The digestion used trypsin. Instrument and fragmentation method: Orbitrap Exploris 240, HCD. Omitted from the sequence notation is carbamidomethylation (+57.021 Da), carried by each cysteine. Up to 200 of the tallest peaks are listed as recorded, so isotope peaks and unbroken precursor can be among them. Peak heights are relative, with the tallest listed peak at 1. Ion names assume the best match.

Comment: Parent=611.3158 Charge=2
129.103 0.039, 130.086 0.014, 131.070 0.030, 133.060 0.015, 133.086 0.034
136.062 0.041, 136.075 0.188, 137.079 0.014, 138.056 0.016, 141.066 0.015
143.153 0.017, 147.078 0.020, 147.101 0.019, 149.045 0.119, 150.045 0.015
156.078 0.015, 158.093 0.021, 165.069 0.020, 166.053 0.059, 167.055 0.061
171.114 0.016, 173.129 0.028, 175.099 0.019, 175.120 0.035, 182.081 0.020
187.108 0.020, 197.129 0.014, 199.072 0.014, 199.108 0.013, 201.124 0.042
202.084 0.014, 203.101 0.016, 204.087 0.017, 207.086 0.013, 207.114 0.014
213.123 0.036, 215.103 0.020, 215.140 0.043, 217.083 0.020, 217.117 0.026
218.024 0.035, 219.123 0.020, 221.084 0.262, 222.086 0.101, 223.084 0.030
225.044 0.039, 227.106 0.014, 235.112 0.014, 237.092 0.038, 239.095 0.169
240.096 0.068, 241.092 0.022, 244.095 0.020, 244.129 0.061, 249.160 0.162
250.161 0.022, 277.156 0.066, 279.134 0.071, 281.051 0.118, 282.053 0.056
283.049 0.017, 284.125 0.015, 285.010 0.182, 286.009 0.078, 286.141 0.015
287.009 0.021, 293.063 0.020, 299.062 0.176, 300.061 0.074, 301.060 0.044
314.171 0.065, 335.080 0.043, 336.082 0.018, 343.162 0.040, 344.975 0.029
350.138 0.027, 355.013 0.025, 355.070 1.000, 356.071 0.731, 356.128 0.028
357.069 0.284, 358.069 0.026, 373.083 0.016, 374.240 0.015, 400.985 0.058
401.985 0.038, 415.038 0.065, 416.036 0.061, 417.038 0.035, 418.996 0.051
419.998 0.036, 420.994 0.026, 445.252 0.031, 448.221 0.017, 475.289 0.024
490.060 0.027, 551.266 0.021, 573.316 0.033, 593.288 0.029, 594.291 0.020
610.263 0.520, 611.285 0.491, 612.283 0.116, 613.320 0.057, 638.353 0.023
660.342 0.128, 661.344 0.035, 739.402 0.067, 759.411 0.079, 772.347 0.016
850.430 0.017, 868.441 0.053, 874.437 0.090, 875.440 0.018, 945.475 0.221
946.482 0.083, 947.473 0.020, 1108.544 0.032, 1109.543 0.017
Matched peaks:
175.120 → y1 +R
445.252 → y4 +GNV
573.316 → y5 +Q
660.342 → y6 +S
759.411 → y7 +V
874.437 → y8 +D
945.475 → y9 +A
1108.544 → y10 +Y
277.156 → b2 +LY
158.093 → y1-NH3
249.160 → a2
136.075 → imm. Y
137.079 → imm. Y 13C
250.161 → a2 13C
661.344 → y6 13C
875.440 → y8 13C
946.482 → y9 13C
1109.543 → y10 13C
Candidate: LYADVSQGNVR
Posterior probability: 0.99
Alternatives: none close
Modifications: none
Share of listed intensity explained: 15%
Backbone bonds with an ion: 8 of 10
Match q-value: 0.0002
Protein's organism: Escherichia coli
Precursor neutral mass: 1220.617 Da